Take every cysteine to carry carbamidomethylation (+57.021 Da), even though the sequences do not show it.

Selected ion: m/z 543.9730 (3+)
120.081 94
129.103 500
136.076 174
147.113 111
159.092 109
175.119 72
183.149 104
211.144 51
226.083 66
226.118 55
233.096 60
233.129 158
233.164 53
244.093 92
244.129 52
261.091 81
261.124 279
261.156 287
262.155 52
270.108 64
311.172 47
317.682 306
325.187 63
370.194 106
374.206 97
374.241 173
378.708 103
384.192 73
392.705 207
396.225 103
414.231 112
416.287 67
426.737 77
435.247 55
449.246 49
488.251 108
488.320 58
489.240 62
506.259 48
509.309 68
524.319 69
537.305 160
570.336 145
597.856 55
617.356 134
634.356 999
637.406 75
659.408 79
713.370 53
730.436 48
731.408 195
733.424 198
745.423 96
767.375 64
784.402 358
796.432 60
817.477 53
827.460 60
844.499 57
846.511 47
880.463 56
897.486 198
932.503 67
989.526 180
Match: MEKPINALVPYLNK
Reliability: firm
Runners-up: n/a
Chemical formula: C75H124N18O20S | Precursor mass error: +0.7 ppm | Intensity explained: 66% | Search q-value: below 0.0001 | Protein: Lipoprotein (GPY51_08465, A0A6L9JHP0) | Location: 128-141 | Order not fixed by the main ion series: M1-E2, K3-N6
Interpreted peaks:
y1-18	129.10
Imm-Y	136.08
y1	147.11
int(PI-28)	183.15
int(PI)	211.14
a2	233.10
int(PY-28)	233.13
y2-17	244.13
b2	261.09
int(PY)	261.12
y2	261.16
y2 isotope	262.16
y5^2+	317.68
int(PIN)	325.19
int(PYL)	374.21
y3	374.24
b7-17^2+	384.19
b7^2+	392.71
int(PINA)	396.23
b8^2+	449.25
int(PYLN)	488.25
int(PINAL)	509.31
y4	537.31
y5	634.36
b6	713.37
y6	733.42
b7-17	767.38
b7	784.40
y7	846.51
b8-17	880.46
b8	897.49

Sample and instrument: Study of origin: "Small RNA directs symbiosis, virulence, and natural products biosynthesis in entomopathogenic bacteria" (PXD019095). The sample comes from Photorhabdus laumondii. Cleaved with trypsin. Run on Q Exactive.